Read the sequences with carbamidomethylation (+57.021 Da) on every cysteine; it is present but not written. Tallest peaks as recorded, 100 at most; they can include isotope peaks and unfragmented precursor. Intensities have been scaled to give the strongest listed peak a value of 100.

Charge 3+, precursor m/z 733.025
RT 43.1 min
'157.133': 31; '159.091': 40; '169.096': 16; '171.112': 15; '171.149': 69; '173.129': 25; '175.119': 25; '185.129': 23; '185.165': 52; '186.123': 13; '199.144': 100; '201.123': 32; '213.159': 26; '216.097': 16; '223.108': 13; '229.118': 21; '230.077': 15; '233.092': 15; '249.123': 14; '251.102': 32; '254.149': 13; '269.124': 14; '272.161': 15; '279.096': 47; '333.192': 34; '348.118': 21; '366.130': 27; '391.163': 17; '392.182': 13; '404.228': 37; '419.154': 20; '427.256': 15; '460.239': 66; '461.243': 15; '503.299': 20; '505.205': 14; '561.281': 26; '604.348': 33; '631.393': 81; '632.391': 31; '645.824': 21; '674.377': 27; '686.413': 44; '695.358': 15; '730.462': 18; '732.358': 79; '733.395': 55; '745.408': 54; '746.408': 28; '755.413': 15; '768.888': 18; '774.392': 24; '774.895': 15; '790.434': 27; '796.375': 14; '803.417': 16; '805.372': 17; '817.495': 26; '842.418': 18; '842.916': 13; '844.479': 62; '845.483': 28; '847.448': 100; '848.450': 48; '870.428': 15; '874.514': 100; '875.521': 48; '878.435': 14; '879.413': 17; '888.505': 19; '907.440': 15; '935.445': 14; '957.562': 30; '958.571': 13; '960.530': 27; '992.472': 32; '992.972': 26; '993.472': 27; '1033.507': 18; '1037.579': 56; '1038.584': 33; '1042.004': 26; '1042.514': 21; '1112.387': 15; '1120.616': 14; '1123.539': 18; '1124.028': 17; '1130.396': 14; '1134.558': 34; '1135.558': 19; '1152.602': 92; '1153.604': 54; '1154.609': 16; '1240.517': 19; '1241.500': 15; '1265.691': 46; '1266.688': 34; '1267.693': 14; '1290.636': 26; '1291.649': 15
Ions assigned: 460.239 [y4], 561.281 [y5], 674.377 [y6], 745.408 [y7], 844.479 [y8], 957.562 [y9], 1240.517 [b11], 249.123 [a2], 461.243 [y4 iso1], 746.408 [y7 iso1], 845.483 [y8 iso1], 958.571 [y9 iso1]
ID: FEDNFDATSNVIVAITPTDK
Confidence in the match: probable, 90%
Explained intensity: 13% | Bond coverage: 6 of 19 | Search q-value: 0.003 | Observed mass: 2196.053 Da | Order taken from the database: F1-V11, P17-K20

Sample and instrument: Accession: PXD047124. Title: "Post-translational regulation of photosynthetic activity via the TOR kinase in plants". Species sampled: Nicotiana benthamiana. Recorded for this sample: material: leaf; treatment: biotin labelling; time: 30 min; extract: streptavidin enrichment of biotinylated proteins. For digestion, trypsin was used. For these measurements the instrument was Q Exactive and fragmentation was done by HCD.